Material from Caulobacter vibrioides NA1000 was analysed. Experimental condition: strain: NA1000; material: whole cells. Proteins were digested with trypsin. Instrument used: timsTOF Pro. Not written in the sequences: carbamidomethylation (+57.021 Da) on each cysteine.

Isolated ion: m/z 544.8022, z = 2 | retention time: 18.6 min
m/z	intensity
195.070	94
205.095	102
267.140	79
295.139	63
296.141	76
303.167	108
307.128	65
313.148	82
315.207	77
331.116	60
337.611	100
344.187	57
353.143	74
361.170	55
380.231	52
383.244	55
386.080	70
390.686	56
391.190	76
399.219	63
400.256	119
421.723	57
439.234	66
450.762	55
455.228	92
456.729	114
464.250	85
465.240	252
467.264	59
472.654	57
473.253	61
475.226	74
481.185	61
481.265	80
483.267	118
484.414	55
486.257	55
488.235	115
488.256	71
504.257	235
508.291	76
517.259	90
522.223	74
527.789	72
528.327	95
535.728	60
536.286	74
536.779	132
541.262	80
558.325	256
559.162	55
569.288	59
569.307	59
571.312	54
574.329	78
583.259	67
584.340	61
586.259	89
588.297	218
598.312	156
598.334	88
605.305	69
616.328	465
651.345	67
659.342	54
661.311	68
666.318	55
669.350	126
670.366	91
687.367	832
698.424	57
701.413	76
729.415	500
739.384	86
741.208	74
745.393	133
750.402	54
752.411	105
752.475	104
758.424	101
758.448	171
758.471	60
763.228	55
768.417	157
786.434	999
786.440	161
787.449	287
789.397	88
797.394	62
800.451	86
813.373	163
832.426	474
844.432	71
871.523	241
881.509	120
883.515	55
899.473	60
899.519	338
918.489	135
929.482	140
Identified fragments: 303.17 [y3 +ING] | 588.30 [y6 +GEV] | 918.49 [y9 +KTT] | 400.26 [b4] | 558.33 [b6 +TG] | 687.37 [b7 +E] | 344.19 [b7²⁺] | 786.43 [b8 +V] | 899.52 [b9 +I] | 486.26 [y10-H2O²⁺] | 669.35 [b7-H2O] | 768.42 [b8-H2O] | 881.51 [b9-H2O] | 871.52 [a9] | 536.29 [prec-NH3²⁺]
Likeliest peptide: VAKTTGEVING [very high]
Formula: C46H81N13O17
Precursor mass error: +2.3 ppm
Intensity explained: 31%
Bond coverage: 7 of 10
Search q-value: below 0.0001
Source protein: Large ribosomal subunit protein uL24 (rplX, B8H4E5)
Order not shown by the fragments: V1-A2, K3-T4, N10-G11